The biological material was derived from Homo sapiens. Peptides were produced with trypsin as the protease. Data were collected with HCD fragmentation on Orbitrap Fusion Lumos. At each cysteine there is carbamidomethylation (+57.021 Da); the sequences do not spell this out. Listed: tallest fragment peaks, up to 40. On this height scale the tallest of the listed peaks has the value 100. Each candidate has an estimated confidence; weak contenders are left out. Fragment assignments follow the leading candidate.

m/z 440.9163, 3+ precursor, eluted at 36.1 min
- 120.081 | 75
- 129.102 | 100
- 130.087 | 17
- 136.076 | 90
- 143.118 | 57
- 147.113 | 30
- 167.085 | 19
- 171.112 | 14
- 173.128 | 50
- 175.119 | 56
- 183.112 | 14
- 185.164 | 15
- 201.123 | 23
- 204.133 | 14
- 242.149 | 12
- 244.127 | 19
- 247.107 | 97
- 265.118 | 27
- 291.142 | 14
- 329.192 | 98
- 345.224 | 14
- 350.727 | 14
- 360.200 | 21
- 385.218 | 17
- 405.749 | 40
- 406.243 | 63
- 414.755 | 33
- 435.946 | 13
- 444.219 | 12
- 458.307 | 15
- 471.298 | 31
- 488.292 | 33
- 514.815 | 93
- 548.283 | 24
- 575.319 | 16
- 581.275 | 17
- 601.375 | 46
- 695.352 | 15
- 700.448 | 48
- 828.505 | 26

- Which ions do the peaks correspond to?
  y1+ +R	175.119
y3+ +NA	360.200
y4+ +K	488.292
y5+ +L	601.375
y6+ +V	700.448
y6++	350.727
y7+ +Q	828.505
y7++	414.755
y8++ +L	471.298
y9++ +S	514.815
y7-NH3++	406.243
a2+	265.118
SL-CO internal	173.128
SL-H2O internal	183.112
SL internal	201.123
LQ internal	242.149
imm. Y	136.076

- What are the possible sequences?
  EYSLQVLKNAR, 90%

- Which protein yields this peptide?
  Serine hydroxymethyltransferase, mitochondrial (SHMT2, P34897), residues 349 to 359.

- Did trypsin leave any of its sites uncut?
  1 in total, after K8.

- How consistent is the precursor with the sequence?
  Error +5.5 ppm vs. calculated m/z 440.9139.

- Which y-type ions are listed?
  y1, y3, y4, y5, y6, y7, y8 and y9.